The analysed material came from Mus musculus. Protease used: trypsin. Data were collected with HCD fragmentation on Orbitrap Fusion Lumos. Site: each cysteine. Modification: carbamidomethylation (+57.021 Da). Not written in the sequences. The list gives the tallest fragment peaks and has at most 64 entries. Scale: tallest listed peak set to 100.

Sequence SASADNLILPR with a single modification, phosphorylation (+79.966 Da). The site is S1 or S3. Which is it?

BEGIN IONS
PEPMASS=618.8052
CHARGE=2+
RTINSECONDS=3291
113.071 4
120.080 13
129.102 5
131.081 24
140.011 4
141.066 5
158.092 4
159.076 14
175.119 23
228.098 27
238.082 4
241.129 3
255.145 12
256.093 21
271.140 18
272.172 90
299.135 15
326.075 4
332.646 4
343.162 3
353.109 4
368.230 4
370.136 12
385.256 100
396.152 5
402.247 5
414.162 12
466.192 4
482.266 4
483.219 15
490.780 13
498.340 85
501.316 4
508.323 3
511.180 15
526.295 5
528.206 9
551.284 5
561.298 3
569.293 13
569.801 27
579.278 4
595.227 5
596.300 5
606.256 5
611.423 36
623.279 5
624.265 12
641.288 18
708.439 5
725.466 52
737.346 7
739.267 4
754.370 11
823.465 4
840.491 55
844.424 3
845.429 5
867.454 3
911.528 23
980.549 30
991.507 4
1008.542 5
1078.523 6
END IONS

The peptide is SAS(+79.97)ADNLILPR; the site is S3. On the basis of b2+ at 159.076 and y9+ at 1078.523, the site that fits is S3, not S1.

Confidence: very high, 99%
Annotated peaks: 131.081 (a2+); 141.066 (b2-H2O+); 158.092 (y1-NH3+); 159.076 (b2+); 175.119 (y1+); 228.098 (b3-H3PO4+); 255.145 (y2-NH3+); 272.172 (y2+); 299.135 (b4-H3PO4+); 326.075 (b3+); 343.162 (internal DNL); 368.230 (y3-NH3+); 385.256 (y3+); 414.162 (b5-H3PO4+); 490.780 (y9-H3PO4++); 498.340 (y4+); 526.295 (y10-H3PO4++); 528.206 (b6-H3PO4+); 611.423 (y5+); 641.288 (b7-H3PO4+); 708.439 (y6-NH3+); 725.466 (y6+); 739.267 (b7+); 754.370 (b8-H3PO4+); 823.465 (y7-NH3+); 840.491 (y7+); 867.454 (b9-H3PO4+); 911.528 (y8+); 980.549 (y9-H3PO4+); 1078.523 (y9+)